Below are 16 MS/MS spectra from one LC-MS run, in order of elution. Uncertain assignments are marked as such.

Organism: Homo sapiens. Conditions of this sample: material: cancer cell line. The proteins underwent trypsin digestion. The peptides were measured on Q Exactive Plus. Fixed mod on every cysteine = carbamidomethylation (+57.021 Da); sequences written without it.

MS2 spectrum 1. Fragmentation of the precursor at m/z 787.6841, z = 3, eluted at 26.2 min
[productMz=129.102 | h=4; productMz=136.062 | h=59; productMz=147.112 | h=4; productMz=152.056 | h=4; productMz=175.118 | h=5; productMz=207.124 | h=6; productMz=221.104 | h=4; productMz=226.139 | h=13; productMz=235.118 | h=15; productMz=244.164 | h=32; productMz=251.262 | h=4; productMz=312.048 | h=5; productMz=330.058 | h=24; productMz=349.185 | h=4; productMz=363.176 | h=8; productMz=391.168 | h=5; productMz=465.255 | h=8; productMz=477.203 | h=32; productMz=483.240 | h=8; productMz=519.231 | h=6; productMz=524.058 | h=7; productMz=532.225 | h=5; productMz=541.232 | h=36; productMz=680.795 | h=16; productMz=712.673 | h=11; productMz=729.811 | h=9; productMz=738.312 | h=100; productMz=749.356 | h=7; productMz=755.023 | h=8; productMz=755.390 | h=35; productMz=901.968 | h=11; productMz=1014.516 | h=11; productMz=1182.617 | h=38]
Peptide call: GAPHSS[Phospho]PARGT[Phospho]PAGTTPGASQAPK, tentative, 55%; else GAPHS[Phospho]SPARGT[Phospho]PAGTTPGASQAPK, speculative, 25%; else GAPHS[Phospho]S[Phospho]PARGTPAGTTPGASQAPK, speculative, 5%
Fragment matches under the best match: y1-H2O = 129.10, y1 = 147.11, y2 = 244.16, b4 = 363.18, b6-H3PO4 = 519.23, b11-H3PO4++ = 541.23, precursor-H3PO4+++ = 755.02, y11 = 1014.52

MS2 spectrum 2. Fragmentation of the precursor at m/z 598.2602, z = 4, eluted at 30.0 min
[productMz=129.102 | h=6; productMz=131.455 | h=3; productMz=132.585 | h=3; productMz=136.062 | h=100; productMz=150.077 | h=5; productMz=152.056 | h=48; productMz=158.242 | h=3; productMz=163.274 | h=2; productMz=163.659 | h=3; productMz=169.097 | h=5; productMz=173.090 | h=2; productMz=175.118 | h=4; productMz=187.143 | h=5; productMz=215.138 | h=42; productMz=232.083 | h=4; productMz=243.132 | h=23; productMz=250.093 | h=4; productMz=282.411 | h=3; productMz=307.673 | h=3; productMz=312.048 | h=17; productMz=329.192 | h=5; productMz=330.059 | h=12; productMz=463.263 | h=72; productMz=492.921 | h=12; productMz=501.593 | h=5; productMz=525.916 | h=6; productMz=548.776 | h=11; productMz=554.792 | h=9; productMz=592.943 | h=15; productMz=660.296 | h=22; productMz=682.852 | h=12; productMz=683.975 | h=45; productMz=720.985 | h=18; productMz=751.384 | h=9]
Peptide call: LEASDCDHQQNS[Phospho]PTLERPGR, good, 90%
Fragment matches: y1 = 175.12, a2 = 215.14, b2 = 243.13, y5++ = 307.67, y3 = 329.19, y8++ = 463.26, y10-H3PO4++ = 554.79, y12-H3PO4++ = 682.85, y13-H3PO4++ = 751.38

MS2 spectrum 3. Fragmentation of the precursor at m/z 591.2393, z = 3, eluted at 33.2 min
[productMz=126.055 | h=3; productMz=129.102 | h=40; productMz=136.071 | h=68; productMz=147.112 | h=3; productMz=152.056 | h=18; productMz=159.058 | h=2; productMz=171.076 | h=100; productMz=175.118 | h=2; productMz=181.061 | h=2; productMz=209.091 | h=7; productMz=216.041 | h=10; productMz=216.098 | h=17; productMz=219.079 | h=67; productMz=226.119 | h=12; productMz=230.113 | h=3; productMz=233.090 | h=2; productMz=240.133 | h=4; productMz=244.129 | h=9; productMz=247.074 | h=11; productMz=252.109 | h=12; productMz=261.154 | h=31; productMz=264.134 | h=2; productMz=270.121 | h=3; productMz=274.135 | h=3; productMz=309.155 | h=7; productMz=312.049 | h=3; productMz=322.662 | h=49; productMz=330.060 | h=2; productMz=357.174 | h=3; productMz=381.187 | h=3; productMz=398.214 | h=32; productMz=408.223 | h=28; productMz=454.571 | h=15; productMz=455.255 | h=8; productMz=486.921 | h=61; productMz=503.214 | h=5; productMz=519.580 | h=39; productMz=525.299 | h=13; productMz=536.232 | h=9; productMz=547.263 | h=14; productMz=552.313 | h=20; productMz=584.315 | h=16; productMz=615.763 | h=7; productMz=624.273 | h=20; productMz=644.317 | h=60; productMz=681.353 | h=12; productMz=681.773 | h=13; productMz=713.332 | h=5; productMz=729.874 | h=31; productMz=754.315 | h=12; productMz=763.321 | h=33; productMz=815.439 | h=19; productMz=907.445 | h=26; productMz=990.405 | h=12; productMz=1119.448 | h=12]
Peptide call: DMYDKEY[Phospho]YSVHNK, tentative, 55%; else DMYDKEYY[Phospho]SVHNK, tentative, 45%
Fragment matches under the best match: y1-H2O = 129.10, y1 = 147.11, immonium Y(ph) = 216.04, a2 = 219.08, y2-NH3 = 244.13, b2 = 247.07, y2 = 261.15, y3-NH3 = 381.19, y3 = 398.21, YDKE internal = 536.23, y5 = 584.32, y9-NH3++ = 615.76, y9++ = 624.27, y11-H2O++ = 754.32, y11++ = 763.32, y7 = 990.41, y8 = 1119.45

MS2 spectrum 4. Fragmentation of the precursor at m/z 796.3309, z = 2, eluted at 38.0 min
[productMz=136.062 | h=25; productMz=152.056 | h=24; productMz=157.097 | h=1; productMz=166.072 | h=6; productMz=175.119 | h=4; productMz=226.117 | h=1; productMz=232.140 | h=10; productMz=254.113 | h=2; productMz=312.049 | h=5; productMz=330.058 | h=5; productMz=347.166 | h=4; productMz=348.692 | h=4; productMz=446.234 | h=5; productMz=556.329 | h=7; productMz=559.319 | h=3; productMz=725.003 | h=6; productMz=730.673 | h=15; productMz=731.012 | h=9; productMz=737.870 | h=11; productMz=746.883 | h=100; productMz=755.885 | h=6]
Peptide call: KPWT[Phospho]AVDTS[Phospho]VDGR, tentative, 40%; else KPWT[Phospho]AVDT[Phospho]SVDGR, speculative, 25%; else KPWTAVDT[Phospho]S[Phospho]VDGR, speculative, 25%
Fragment matches under the best match: y1 = 175.12, y2 = 232.14, y3 = 347.17, y4 = 446.23

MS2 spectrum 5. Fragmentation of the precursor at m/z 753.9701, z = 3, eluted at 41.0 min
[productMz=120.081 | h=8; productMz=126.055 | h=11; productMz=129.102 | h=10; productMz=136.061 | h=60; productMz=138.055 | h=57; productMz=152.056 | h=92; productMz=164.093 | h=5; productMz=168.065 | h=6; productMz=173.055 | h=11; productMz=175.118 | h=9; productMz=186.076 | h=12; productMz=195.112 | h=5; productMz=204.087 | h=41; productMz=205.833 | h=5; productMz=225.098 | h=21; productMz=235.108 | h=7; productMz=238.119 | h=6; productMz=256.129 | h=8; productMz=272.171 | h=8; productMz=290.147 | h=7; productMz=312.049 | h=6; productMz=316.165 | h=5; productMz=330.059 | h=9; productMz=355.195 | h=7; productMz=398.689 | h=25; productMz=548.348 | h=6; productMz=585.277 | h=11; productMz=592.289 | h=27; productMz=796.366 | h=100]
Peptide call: FSVCGSSQES[Phospho]DSLPNSAHDR, speculative, 30%; else FSVCGSSQESDS[Phospho]LPNSAHDR, speculative, 25%; else FSVCGSS[Phospho]QESDSLPNSAHDR, speculative, 15%; else FSVCGS[Phospho]SQESDSLPNSAHDR, speculative, 15%; else anything else, speculative, 15%
Fragment matches under the best match: immonium F = 120.08, y1 = 175.12, b2 = 235.11, y2 = 290.15, b3-H2O = 316.17, y7++ = 398.69, y5 = 585.28, y7 = 796.37

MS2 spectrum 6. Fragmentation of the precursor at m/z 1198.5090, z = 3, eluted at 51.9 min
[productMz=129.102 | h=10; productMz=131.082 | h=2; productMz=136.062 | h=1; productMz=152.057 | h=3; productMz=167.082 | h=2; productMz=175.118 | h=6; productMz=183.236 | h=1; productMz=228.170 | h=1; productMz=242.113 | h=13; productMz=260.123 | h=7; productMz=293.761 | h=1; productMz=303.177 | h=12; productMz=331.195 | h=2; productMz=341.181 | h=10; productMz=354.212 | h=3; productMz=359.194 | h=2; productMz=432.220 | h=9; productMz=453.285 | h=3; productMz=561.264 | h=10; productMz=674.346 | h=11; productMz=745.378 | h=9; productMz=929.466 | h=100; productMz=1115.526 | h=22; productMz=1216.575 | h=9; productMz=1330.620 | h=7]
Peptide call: SATVKPGAVGAGEFVS[Phospho]PCES[Phospho]GDNTGEPSALEEQR, fair, 75%; else S[Phospho]ATVKPGAVGAGEFVS[Phospho]PCESGDNTGEPSALEEQR, speculative, 5%; else anything else, speculative, 20%
Fragment matches under the best match: a2 = 131.08, y1 = 175.12, VK internal = 228.17, b3-H2O = 242.11, b3 = 260.12, y2 = 303.18, a4 = 331.20, b4-H2O = 341.18, KPGA internal = 354.21, b4 = 359.19, y3 = 432.22, y4 = 561.26, y5 = 674.35, y6 = 745.38, y8 = 929.47, y10 = 1115.53, y11 = 1216.58, y12 = 1330.62

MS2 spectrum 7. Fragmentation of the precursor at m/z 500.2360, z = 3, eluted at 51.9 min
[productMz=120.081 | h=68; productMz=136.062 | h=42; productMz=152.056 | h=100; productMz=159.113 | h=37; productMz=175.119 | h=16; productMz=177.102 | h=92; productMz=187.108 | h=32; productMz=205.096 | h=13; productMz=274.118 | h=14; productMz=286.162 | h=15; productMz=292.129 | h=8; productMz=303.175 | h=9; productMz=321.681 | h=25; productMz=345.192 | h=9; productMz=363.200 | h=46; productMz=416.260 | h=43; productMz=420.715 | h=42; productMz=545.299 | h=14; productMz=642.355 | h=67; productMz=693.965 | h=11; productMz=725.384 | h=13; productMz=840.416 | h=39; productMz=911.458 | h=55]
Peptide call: GFSVVADT[Phospho]PELQR, firm, 99%
Fragment matches: immonium F = 120.08, SV-CO internal = 159.11, y1 = 175.12, a2 = 177.10, SV internal = 187.11, b2 = 205.10, b3-H2O = 274.12, b3 = 292.13, y2 = 303.18, y5++ = 321.68, y6-H3PO4++ = 363.20, y3 = 416.26, y7-H3PO4++ = 420.72, y4 = 545.30, y5 = 642.36, y6-H3PO4 = 725.38, y7-H3PO4 = 840.42, y8-H3PO4 = 911.46

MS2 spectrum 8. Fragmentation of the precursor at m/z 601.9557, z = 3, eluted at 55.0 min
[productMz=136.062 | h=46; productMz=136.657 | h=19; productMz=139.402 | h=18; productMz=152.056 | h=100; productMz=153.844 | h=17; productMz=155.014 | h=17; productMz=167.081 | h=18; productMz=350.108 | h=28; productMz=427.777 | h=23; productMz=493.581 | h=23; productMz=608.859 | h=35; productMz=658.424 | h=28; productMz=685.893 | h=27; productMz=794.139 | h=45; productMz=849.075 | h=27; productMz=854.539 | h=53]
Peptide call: AS[Phospho]PAT[Phospho]PAGHPVSGLLLR, good, 90%
Fragment matches: PAT[Phospho] internal = 350.11, y8++ = 427.78, y12++ = 608.86, y6 = 658.42, y14-H3PO4++ = 685.89, y8 = 854.54

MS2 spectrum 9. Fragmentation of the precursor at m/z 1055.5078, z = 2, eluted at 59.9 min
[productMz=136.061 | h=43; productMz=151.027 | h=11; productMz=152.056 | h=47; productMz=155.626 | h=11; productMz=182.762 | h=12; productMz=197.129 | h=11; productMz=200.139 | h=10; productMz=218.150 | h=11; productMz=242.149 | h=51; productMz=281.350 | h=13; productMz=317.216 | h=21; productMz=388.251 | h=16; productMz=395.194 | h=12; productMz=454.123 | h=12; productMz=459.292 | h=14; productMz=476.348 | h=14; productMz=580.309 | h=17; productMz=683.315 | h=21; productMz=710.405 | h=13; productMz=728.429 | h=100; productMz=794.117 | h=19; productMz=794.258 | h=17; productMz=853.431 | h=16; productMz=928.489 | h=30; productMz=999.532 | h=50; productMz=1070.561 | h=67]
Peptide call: GAILSEEELAAMS[Phospho]PTAAAVAK, good, 90%
Fragment matches: y2-H2O = 200.14, y2 = 218.15, b3 = 242.15, y3 = 317.22, y4 = 388.25, y5 = 459.29, y8 = 728.43, y10-H3PO4 = 928.49, y11-H3PO4 = 999.53, y12-H3PO4 = 1070.56

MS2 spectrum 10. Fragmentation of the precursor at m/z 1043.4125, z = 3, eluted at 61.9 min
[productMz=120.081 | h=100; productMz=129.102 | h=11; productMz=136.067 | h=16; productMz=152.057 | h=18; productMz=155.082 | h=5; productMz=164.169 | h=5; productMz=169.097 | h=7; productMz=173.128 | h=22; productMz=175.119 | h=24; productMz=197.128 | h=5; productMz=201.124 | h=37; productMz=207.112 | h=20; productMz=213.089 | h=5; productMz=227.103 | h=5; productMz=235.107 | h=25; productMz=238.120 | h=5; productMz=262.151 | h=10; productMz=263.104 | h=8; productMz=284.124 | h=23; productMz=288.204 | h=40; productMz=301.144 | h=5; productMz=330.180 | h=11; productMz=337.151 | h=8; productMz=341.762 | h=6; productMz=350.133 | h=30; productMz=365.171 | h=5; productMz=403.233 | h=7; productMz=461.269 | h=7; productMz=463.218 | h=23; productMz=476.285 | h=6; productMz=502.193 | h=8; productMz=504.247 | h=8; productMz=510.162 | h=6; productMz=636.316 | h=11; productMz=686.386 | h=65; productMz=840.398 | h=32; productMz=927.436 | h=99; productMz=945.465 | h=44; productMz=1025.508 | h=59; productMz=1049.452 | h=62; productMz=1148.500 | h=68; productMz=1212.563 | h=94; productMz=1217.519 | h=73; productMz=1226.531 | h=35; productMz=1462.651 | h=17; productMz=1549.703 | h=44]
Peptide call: LSFDSS[Phospho]PTS[Phospho]STDGHSSYGLDSGFCTISR, speculative, 15%; else LSFDSS[Phospho]PTSS[Phospho]TDGHSSYGLDSGFCTISR, speculative, 15%; else LSFDSS[Phospho]PT[Phospho]SSTDGHSSYGLDSGFCTISR, speculative, 10%; else LSFDSS[Phospho]PTSST[Phospho]DGHSSYGLDSGFCTISR, speculative, 10%; else anything else, tentative, 50%
Fragment matches under the best match: immonium F = 120.08, a2 = 173.13, y1 = 175.12, b2 = 201.12, SF-CO internal = 207.11, SF internal = 235.11, y2 = 262.15, FD internal = 263.10, b3-H2O = 330.18, SFD internal = 350.13, b4 = 463.22, y4 = 476.29, y5 = 636.32, y7 = 840.40, y8 = 927.44, y11 = 1212.56, y13 = 1462.65, y14 = 1549.70

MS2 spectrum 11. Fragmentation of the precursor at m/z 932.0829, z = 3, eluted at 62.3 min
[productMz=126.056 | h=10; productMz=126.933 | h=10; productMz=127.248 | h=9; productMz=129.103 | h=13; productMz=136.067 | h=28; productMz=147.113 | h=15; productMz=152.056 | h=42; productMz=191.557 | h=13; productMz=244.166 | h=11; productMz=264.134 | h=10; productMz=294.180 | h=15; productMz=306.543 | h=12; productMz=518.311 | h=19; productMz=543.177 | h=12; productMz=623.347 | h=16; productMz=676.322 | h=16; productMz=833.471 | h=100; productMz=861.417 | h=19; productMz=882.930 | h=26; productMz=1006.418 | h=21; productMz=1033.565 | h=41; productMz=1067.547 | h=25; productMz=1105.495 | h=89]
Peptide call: VPLAHPEDMDPS[Phospho]DNYAEPIDTIFK, fair, 75%; else VPLAHPEDMDPSDNY[Phospho]AEPIDTIFK, speculative, 15%
Fragment matches under the best match: y1-H2O = 129.10, y1 = 147.11, y2 = 294.18, b5 = 518.31, y5 = 623.35, y7 = 833.47, y9 = 1033.57, b10 = 1105.50

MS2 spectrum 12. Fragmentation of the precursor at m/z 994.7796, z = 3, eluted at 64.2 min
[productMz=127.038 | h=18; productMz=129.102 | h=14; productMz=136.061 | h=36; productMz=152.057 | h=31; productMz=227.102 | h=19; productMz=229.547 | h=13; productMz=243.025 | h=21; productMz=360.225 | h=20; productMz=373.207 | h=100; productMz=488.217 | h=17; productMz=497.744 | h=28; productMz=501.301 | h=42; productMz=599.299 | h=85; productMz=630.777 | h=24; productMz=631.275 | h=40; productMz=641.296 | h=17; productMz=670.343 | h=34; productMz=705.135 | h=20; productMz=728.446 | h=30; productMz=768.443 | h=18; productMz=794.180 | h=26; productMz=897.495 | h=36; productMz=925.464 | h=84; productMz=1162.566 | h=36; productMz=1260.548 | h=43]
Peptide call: EDS[Phospho]TLALAVGSESPLATPAS[Phospho]PSAAPEPEK, speculative, 30%; else EDST[Phospho]LALAVGSESPLATPAS[Phospho]PSAAPEPEK, speculative, 20%; else anything else, tentative, 50%
Fragment matches under the best match: y1-H2O = 129.10, PE internal = 227.10, y3 = 373.21, y10-H3PO4++ = 497.74, y5 = 599.30, y12++ = 630.78, y6 = 670.34, y9 = 925.46, y12-H3PO4 = 1162.57, y12 = 1260.55

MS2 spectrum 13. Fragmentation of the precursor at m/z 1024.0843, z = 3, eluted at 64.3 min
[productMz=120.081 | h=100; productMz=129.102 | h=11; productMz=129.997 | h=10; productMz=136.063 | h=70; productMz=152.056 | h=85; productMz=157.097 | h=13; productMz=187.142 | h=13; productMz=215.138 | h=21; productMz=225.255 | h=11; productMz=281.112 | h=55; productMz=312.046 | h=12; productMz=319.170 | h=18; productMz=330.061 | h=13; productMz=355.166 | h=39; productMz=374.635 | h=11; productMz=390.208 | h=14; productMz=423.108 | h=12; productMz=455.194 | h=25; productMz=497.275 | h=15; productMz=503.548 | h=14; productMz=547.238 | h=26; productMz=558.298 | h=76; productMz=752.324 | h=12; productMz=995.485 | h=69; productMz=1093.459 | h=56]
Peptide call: TISIDENMEPS[Phospho]PTGDFYPSPSS[Phospho]PAAGSR, speculative, 30%; else TIS[Phospho]IDENMEPSPTGDFYPSPSS[Phospho]PAAGSR, speculative, 10%; else TISIDENMEPS[Phospho]PTGDFYPSPS[Phospho]SPAAGSR, speculative, 5%; else anything else, tentative, 55%
Fragment matches under the best match: immonium F = 120.08, a2 = 187.14, b2 = 215.14, y3 = 319.17, y4 = 390.21, y9++ = 455.19, y11++ = 547.24, y6 = 558.30, y11-H3PO4 = 995.49, y11 = 1093.46

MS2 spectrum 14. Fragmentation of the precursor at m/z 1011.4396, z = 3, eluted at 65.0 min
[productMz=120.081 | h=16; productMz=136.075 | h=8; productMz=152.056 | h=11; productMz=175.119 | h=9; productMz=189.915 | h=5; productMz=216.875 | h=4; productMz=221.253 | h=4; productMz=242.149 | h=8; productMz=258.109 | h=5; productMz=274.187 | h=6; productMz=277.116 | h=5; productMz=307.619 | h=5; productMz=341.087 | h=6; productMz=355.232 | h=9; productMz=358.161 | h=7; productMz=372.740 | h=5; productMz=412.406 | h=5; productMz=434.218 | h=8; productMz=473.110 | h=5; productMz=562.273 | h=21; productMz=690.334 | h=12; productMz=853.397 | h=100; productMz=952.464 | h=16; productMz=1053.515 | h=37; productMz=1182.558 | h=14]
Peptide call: QLIIEDPYYGNDS[Phospho]DFETVYQQCVR, tentative, 55%; else QLIIEDPYY[Phospho]GNDSDFETVYQQCVR, speculative, 15%; else QLIIEDPY[Phospho]YGNDSDFETVYQQCVR, speculative, 15%
Fragment matches under the best match: immonium F = 120.08, immonium Y = 136.08, y1 = 175.12, b2 = 242.15, y2 = 274.19, FE internal = 277.12, b3 = 355.23, IED internal = 358.16, y3 = 434.22, y4 = 562.27, y5 = 690.33, y6 = 853.40, y7 = 952.46, y8 = 1053.52, y9 = 1182.56

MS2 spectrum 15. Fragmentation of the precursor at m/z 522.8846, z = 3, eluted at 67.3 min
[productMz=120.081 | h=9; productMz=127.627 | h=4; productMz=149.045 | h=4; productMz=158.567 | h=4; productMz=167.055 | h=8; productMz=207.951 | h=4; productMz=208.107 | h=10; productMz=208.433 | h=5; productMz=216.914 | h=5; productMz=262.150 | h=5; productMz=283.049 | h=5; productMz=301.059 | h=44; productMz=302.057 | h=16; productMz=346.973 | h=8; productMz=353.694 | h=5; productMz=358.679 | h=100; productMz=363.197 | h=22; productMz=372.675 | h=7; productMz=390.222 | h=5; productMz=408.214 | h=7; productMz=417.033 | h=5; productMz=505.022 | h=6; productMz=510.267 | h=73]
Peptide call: [Acetyl]-SIHFS[Phospho]S[Phospho]PVFTSR, tentative, 55%; else [Acetyl]-S[Phospho]IHFSS[Phospho]PVFTSR, speculative, 25%; else [Acetyl]-S[Phospho]IHFS[Phospho]SPVFTSR, speculative, 10%
Fragment matches under the best match: immonium F = 120.08, y2 = 262.15, y6++ = 353.69, y3 = 363.20, y4 = 510.27

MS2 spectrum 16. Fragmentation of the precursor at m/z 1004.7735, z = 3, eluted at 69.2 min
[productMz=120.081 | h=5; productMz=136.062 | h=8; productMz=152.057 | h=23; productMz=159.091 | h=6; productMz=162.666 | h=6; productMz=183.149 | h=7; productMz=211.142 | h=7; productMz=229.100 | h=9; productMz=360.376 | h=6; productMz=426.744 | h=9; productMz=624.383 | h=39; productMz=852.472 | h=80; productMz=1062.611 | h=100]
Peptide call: SSWDSQQDGSGY[Phospho]ESDGALPLPMPGPVVR, speculative, 10%; else SS[Phospho]WDSQQDGSGYESDGALPLPMPGPVVR, speculative, 10%; else SSWDS[Phospho]QQDGSGYESDGALPLPMPGPVVR, speculative, 10%; else SSWDSQQDGSGYES[Phospho]DGALPLPMPGPVVR, speculative, 10%; else anything else, tentative, 60%
Fragment matches under the best match: immonium W = 159.09, LP-CO internal = 183.15, LP internal = 211.14, PM internal = 229.10, y8++ = 426.74, y6 = 624.38, y8 = 852.47, y10 = 1062.61